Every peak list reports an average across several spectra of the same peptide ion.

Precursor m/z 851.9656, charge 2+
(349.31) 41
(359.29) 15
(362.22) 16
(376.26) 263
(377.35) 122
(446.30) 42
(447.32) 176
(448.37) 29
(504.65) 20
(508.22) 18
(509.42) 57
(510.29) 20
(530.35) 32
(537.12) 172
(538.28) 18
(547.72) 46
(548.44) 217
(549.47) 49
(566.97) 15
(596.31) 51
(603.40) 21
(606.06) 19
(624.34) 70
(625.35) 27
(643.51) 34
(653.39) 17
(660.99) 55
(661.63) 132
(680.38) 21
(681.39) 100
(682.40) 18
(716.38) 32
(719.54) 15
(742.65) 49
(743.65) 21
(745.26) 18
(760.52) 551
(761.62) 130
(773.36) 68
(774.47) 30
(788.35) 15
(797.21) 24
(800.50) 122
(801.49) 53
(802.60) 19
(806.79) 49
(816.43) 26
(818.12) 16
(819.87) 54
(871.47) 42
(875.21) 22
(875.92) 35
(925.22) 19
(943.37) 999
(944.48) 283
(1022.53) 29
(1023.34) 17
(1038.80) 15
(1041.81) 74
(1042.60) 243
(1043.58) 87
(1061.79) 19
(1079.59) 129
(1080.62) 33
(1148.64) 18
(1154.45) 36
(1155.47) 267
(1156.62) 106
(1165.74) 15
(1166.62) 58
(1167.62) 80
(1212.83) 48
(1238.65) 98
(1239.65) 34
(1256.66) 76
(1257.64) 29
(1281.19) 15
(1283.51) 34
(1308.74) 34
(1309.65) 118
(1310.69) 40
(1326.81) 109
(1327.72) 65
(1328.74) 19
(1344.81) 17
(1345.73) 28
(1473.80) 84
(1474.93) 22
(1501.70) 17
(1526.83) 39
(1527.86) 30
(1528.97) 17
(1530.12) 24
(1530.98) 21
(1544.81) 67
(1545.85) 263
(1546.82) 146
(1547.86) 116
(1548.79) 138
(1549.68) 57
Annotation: 376.26: y1+, 447.32: y2+, 548.44: y3+, 661.63: y4+, 760.52: y5+, 1022.53: y7+, 1079.59: y8+, 1166.62: y9+, 1326.81: y10+, 537.12: b2+, 624.34: b3+, 681.39: b4+, 943.37: b6+, 1042.60: b7+, 1155.47: b8+, 1256.66: b9+, 530.35: y3-H2O+, 643.51: y4-H2O+, 742.65: y5-H2O+, 1308.74: y10-H2O+, 1238.65: b9-H2O+, 349.31: a1+, 509.42: a2+, 596.31: a3+, 800.50: a5+, 1309.65: b10-H2O+ or y10-NH3+, 448.37: y2+ isotope, 538.28: b2+ isotope, 549.47: y3+ isotope, 625.35: b3+ isotope, 682.40: b4+ isotope, 743.65: y5-H2O+ isotope, 761.62: y5+ isotope, 944.48: b6+ isotope, 1023.34: y7+ isotope, 1043.58: b7+ isotope, 1080.62: y8+ isotope, 1156.62: b8+ isotope, 1239.65: b9-H2O+ isotope, 1257.64: b9+ isotope
Best match: (tmt)-FC(cam)SGFDVLTAK(tmt)
Estimated confidence: 99%
Modified residues: a TMT 6/10/11-plex tag on the N-terminus, carbamidomethylation on C2 and a TMT 6/10/11-plex tag on K11
Theoretical neutral mass: 1701.9166 Da
Explained intensity: 67%
Bond coverage: 9 of 10
Order taken from the database: F5-D6

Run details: Biological source: Zea mays. The experiment used CID for fragmentation. Fragment tolerance: 0.5 m/z.